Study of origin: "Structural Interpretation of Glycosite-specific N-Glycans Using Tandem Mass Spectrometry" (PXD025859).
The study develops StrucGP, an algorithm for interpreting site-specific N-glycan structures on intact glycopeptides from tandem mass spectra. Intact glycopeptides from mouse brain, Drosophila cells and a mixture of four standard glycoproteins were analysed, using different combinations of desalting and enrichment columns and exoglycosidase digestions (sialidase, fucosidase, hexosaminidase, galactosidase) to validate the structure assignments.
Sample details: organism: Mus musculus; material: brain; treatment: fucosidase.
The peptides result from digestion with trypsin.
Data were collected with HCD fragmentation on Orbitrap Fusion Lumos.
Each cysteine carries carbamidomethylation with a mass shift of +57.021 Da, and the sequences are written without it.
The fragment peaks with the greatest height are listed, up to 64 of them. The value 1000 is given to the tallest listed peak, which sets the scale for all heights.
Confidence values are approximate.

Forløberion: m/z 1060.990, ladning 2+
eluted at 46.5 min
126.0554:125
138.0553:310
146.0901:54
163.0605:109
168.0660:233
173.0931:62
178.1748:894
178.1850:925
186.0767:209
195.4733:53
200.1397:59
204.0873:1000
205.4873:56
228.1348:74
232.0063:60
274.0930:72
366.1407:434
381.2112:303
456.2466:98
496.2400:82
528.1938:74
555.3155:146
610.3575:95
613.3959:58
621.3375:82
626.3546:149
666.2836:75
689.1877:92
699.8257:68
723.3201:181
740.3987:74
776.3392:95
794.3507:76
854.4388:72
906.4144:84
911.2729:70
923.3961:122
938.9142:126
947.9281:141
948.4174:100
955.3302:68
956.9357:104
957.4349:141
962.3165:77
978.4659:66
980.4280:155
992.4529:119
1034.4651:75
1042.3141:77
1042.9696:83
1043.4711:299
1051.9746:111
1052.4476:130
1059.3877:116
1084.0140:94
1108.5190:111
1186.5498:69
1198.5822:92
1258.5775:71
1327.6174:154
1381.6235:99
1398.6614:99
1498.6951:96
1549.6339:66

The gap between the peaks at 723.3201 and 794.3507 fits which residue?
A difference of 71.0306 is observed; it matches alanine (A), residue mass 71.0371.

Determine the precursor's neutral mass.
Result 2119.965 Da; calc: (m/z − 1.00728) × 2.

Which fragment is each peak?
y8 723.32
y9 +A 794.35
y10 +E 923.40
y11 +E 1052.45
b4 456.25
b5 +V 555.32
b6 +A 626.35
b7 +N 740.40
b8 +N 854.44
b11 +TNE 1198.58
b12 +E 1327.62
b13 +A 1398.66
y2-H2O 173.09
y9-H2O 776.34
y16-NH3 1549.63
b13-NH3 1381.62
p-H2O(2+) 1051.97

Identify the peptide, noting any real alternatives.
LVQDVANNTNEEAGDGTTTAT (near certain)

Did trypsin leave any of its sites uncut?
Count: 0.

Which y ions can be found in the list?
y8, y9, y10 and y11.